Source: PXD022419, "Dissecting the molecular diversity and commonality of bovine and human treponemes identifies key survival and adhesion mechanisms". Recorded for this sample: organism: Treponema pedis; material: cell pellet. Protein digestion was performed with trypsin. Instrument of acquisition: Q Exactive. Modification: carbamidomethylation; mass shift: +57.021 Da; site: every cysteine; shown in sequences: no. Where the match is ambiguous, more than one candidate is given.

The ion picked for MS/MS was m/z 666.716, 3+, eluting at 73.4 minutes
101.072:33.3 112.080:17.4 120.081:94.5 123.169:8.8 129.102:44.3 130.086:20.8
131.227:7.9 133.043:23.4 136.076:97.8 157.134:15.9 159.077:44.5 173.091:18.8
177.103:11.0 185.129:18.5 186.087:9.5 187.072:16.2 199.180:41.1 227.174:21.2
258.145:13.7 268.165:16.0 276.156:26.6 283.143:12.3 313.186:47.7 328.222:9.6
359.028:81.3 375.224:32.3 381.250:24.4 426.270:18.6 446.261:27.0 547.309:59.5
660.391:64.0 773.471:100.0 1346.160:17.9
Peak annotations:
101.072,immonium Q
129.102,y_1-18
130.086,y_1-17
133.043,immonium C(cam)
157.134,a_2
159.077,AD-28 internal
173.091,TA internal
185.129,b_2
186.087,NA internal
187.072,AD internal
199.180,LL-28 internal
227.174,LL internal
258.145,y_2-18
276.156,y_2
313.186,b_3
328.222,ILT internal
375.224,y_3
426.270,b_4
446.261,y_4
547.309,y_5
660.391,y_6
773.471,y_7
Ranked matches:
1. LAQLLNADCLIILTAVEK	almost certain, 99%
PTMs: only the fixed ones; Chemical formula: C89H156N22O27S; Intensity explained: 64%; Cleavages seen: 9 of 17; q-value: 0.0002; Protein: Carbamate kinase (arcC, S6A0G4); Protein positions: 217-234; Observed mass: 1997.126 Da; Order taken from the database: L1-A2, L5-I11, E17-K18